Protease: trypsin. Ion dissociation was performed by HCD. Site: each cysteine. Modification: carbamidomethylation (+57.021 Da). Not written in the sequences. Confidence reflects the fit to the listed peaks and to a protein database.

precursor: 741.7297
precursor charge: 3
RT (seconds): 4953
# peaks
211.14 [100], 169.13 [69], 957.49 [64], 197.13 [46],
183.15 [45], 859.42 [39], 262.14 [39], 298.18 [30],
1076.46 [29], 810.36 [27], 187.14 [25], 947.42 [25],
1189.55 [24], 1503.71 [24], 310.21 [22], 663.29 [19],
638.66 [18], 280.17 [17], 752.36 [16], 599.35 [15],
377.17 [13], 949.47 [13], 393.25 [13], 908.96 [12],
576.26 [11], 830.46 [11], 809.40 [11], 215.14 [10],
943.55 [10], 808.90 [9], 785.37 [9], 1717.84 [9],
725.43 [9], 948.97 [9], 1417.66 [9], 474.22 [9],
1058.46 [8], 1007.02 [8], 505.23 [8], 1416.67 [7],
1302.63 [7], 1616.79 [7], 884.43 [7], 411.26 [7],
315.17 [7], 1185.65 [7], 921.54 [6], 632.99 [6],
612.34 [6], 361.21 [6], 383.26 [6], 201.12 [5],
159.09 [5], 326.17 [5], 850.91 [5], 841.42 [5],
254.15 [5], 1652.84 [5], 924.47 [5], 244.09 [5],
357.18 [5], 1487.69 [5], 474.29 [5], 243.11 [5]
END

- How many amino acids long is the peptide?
  Peptide length = 20 residues.

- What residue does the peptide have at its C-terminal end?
  K (lysine).

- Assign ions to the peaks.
  - y2 +DK, 262.14
- y3 +D, 377.17
- y4 +Q, 505.23
- y5 +A, 576.26
- y6 +S, 663.29
- y7 +F, 810.36
- y8 +H, 947.42
- y8++, 474.22
- y9 +E, 1076.46
- y10 +I, 1189.55
- y11 +L, 1302.63
- y12 +N, 1416.67
- y13 +S, 1503.71
- y13++, 752.36
- y14 +I, 1616.79
- y14++, 808.90
- y15 +T, 1717.84
- y15++, 859.42
- y16++ +V, 908.96
- y17++ +P, 957.49
- y17+++, 638.66
- y18++ +V, 1007.02
- b2 +LP, 211.14
- b3 +V, 310.21
- b9, 921.54
- y9-H2O, 1058.46
- y15-NH3++, 850.91
- y17-NH3++, 948.97
- a2, 183.15
- internal PV-CO, 169.13
- internal TI-CO, 187.14
- internal PV, 197.13
- internal VT, 201.12
- internal TI, 215.14
- internal QD, 244.09
- internal PVT-H2O, 280.17
- internal PVT, 298.18
- internal ISN, 315.17
- internal PVPV, 393.25
- internal PVTI, 411.26
- internal PVTISN, 612.34
- y14++ 13C, 809.40
- y17-NH3++ 13C, 949.47

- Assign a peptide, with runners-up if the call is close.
  1. LPVPVTISNLIEHFSAQDDK (0.99)